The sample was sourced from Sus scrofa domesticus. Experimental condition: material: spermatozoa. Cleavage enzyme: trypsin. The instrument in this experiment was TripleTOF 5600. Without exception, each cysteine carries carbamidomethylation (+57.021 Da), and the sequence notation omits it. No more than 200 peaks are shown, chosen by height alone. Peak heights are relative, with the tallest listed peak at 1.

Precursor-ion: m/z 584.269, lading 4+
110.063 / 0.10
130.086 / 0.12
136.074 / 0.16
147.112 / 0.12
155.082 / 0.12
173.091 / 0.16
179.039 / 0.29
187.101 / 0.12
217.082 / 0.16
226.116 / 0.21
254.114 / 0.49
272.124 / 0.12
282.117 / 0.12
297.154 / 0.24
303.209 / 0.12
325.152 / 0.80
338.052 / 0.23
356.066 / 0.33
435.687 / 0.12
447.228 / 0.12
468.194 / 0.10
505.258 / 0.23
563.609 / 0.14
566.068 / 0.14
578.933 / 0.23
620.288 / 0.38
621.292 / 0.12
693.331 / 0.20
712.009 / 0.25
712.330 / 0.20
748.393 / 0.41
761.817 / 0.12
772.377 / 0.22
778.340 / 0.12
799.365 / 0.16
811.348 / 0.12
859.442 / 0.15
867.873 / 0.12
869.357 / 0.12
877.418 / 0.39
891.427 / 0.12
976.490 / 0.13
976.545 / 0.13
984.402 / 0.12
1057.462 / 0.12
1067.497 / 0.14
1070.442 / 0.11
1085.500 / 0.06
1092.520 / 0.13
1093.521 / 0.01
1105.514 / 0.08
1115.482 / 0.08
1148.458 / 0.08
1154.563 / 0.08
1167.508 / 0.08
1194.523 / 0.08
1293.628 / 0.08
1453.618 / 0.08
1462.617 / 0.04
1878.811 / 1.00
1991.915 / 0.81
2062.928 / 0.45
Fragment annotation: 130.09 = y_1-NH3+; 147.11 = y_1+; 173.09 = a_2+; 217.08 = int. DT; 254.11 = b_3-H2O+; 272.12 = b_3+; 325.15 = b_4-H2O+; 505.26 = y_4+; 578.93 = y_15+++; 620.29 = y_5+; 621.29 = y_5+ M+1; 712.01 = y_20+++; 748.39 = y_6+; 799.37 = y_14++; 867.87 = y_15++; 877.42 = y_7+; 976.49 = y_8+; 1067.50 = y_20++; 1293.63 = y_11+; 1878.81 = y_17+; 1991.92 = y_18+; 2062.93 = y_19+
Possible sequences:
1. EAAALGSHGSCSTEVEKDTQEK, probability 99%
Mods: only the fixed ones | Explained intensity: 56% | Bond coverage: 13 of 21 | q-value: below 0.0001 | Measured neutral mass: 2333.047 Da | Order taken from the database: E1-A2, G6-S7, G9-C11, S12-E14, T19-E21